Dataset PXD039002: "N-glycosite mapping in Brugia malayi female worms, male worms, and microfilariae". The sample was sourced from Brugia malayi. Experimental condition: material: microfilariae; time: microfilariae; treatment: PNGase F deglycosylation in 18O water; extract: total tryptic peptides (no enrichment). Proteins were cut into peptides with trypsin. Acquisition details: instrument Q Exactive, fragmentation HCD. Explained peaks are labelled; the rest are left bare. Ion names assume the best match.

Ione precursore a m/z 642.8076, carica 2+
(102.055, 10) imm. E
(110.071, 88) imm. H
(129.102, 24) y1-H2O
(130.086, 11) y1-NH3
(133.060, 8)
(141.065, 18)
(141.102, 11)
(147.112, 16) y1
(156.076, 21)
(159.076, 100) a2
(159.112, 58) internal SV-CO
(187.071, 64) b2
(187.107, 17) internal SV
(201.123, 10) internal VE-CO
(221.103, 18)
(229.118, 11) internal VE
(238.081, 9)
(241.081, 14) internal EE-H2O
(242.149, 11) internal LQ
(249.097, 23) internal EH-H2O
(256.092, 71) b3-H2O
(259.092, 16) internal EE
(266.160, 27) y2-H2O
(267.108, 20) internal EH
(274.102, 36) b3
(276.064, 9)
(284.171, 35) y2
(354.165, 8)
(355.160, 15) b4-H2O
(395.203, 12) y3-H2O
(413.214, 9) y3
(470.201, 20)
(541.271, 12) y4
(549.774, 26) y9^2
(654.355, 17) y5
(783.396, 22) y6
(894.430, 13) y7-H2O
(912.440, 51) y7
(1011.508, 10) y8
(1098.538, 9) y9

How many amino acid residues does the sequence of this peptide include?
11 residues in total.

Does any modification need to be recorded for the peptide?
No.

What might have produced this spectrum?
DASVEELQEHK - confident

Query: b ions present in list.
b2 and b3.